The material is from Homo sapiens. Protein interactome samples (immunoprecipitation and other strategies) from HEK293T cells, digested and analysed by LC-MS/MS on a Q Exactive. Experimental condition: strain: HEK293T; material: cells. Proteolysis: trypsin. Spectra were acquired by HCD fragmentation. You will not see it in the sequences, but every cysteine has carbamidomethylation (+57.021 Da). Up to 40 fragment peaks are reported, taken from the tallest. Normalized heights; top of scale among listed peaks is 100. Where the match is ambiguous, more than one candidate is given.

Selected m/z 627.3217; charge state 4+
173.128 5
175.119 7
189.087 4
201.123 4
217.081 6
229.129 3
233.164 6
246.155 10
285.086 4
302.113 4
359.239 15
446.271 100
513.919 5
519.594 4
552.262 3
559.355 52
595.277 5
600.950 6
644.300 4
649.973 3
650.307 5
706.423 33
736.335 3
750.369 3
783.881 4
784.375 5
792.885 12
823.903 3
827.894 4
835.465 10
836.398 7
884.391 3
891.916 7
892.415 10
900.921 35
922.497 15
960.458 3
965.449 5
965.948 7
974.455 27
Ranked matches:
1) WDTSKHEKKEDSISEFLSLAR [0.99]
Elemental formula: C110H172N30O37; Theoretical neutral mass: 2505.2500 Da; Precursor mass error: +3.1 ppm; Intensity explained: 91%; Bonds covered: 11 of 20; Protein: G patch domain-containing protein 1 (GPATCH1, Q9BRR8); Position in protein: 684-704; Organism: Homo sapiens; Precursor neutral mass: 2505.258 Da; Order not fixed by the main ion series: W1-D2, T3-E7, K8-S12
Interpreted peaks:
173.128 5 int(SI-CO)
175.119 7 y(1)
189.087 4 int(TS)
201.123 4 int(SI)
217.081 6 int(DT)
229.129 3 y(2)-NH3
233.164 6 unassigned
246.155 10 y(2)
285.086 4 unassigned
302.113 4 b(2)
359.239 15 y(3)
446.271 100 y(4)
513.919 5 unassigned
519.594 4 unassigned
552.262 3 unassigned
559.355 52 y(5)
595.277 5 unassigned
600.950 6 b(15)+++
644.300 4 unassigned
649.973 3 b(16)+++
650.307 5 b(16)+++ iso1
706.423 33 y(6)
736.335 3 b(12)++
750.369 3 unassigned
783.881 4 b(13)-H2O++
784.375 5 b(13)-NH3++
792.885 12 b(13)++
823.903 3 unassigned
827.894 4 b(14)-NH3++
835.465 10 y(7)
836.398 7 b(14)++
884.391 3 b(7)
891.916 7 b(15)-H2O++
892.415 10 b(15)-NH3++
900.921 35 b(15)++
922.497 15 y(8)
960.458 3 unassigned
965.449 5 b(16)-H2O++
965.948 7 b(16)-NH3++
974.455 27 b(16)++